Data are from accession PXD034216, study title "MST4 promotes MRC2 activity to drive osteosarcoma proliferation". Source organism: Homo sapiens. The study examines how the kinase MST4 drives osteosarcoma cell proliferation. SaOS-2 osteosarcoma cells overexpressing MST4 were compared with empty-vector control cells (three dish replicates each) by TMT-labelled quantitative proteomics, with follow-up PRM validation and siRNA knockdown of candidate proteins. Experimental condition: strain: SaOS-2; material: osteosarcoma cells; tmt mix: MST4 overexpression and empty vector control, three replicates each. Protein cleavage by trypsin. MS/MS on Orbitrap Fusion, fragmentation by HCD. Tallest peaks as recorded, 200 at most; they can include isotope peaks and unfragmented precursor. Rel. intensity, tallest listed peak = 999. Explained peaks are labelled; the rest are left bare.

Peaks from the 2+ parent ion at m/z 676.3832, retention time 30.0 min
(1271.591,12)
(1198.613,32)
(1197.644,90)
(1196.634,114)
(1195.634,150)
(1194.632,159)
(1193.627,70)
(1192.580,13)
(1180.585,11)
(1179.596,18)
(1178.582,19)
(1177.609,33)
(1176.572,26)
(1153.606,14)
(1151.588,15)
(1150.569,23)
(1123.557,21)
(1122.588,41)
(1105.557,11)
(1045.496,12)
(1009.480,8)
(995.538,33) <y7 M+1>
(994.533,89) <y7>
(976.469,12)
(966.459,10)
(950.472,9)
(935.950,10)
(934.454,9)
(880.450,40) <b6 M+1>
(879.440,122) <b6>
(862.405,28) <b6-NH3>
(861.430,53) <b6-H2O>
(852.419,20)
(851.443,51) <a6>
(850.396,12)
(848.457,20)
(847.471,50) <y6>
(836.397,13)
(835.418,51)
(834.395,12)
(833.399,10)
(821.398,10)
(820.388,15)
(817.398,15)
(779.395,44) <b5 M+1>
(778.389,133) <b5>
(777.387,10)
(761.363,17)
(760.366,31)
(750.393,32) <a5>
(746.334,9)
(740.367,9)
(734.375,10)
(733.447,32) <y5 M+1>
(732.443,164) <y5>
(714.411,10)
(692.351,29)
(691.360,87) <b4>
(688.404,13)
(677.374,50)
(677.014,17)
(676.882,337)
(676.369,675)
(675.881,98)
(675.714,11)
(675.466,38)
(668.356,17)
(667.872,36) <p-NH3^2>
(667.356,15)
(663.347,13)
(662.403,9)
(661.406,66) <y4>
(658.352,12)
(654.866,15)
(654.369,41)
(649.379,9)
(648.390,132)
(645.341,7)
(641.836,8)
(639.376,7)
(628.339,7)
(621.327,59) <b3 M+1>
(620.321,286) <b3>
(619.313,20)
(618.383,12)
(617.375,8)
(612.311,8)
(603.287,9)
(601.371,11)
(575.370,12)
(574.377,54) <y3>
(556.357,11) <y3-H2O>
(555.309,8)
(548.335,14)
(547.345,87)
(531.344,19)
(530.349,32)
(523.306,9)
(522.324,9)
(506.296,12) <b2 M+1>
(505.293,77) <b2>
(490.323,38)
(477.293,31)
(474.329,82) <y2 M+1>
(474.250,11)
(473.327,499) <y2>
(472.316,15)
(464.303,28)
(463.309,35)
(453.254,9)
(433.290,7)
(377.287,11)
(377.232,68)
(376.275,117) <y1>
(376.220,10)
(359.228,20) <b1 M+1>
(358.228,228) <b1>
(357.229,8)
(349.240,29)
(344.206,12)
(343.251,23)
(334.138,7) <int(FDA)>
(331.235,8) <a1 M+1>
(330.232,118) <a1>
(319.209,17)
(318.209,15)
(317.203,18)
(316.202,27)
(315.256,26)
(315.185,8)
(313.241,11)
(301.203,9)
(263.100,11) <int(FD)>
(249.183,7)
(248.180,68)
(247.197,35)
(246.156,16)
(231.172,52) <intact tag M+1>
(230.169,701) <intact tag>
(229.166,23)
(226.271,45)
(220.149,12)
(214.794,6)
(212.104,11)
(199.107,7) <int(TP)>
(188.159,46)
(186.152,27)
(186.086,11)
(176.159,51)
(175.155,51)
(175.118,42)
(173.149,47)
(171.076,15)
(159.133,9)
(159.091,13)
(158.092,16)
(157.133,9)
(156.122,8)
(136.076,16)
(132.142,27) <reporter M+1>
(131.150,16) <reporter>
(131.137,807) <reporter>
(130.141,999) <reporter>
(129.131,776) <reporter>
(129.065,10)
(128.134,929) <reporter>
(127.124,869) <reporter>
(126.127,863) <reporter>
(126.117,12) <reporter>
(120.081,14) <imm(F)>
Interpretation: [TMT6plex]-QFDASTPK[TMT6plex]
Probability: 0.99
Close rivals: none in contention
Elemental formula: C55[13C]8H100N12[15N]2O18 | Precursor mass error: -2.3 ppm | Bonds covered: 7 of 7 | Source protein: DNA excision repair protein ERCC-6-like (ERCC6L, Q2NKX8) | Neutral mass: 1350.752 Da | Order not shown by the fragments: none